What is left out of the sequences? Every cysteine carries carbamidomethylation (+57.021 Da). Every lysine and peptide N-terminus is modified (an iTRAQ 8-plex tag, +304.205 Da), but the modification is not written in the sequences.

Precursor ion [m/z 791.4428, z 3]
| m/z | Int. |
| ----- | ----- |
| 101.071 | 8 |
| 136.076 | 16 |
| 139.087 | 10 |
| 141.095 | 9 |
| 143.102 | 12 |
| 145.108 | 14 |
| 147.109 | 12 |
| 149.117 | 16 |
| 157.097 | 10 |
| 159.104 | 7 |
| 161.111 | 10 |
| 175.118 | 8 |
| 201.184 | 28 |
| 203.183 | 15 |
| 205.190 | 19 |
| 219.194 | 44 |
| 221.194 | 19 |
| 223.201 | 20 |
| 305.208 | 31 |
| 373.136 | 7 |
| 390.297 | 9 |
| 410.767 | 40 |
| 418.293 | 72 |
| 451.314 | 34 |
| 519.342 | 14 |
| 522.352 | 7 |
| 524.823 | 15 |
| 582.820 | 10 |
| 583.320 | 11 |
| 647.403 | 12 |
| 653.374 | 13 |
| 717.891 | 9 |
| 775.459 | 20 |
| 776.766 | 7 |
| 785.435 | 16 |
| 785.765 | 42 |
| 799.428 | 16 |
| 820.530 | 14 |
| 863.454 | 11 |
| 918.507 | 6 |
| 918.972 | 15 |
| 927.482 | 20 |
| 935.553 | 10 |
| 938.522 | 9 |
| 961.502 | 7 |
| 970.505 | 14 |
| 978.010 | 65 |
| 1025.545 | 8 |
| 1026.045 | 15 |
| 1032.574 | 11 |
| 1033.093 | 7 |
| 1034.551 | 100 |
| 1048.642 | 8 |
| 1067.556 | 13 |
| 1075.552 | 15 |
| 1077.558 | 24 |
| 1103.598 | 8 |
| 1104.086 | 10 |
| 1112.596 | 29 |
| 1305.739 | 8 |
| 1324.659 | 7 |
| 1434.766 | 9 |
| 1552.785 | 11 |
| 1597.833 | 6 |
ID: LTQQYEQELDNVRK (almost certain)
Modified residues: only the fixed ones | Precursor mass error: +4.6 ppm | Share of listed intensity explained: 49% | Protein: ATP synthase subunit b', chloroplastic (atpF2, A0T0E8) | Organism: Phaeodactylum tricornutum
Identified fragments:
418.293  b1
978.010  y13^2+
785.765  precursor-17^3+
410.767  y4^2+
451.314  y1
927.482  y12^2+
775.459  b4
799.428  y10^2+
136.076  Y immonium
785.435  precursor-18^3+
524.823  y6^2+
918.972  y12-17^2+
519.342  b2
820.530  y4
1067.556  b6
653.374  y8^2+
647.403  b3
863.454  y11^2+
1552.785  b10
935.553  y5
717.891  y9^2+
1434.766  y9
390.297  a1
938.522  b5
1048.642  y6
1305.739  y8
101.071  Q immonium
961.502  b13^2+
1324.659  b8
1597.833  y10

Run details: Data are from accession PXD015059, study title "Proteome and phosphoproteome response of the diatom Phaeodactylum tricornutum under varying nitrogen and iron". Taxonomy: Phaeodactylum tricornutum. Recorded for this sample: material: cells. The protease here was trypsin. The mass spectrometer was LTQ Orbitrap Velos.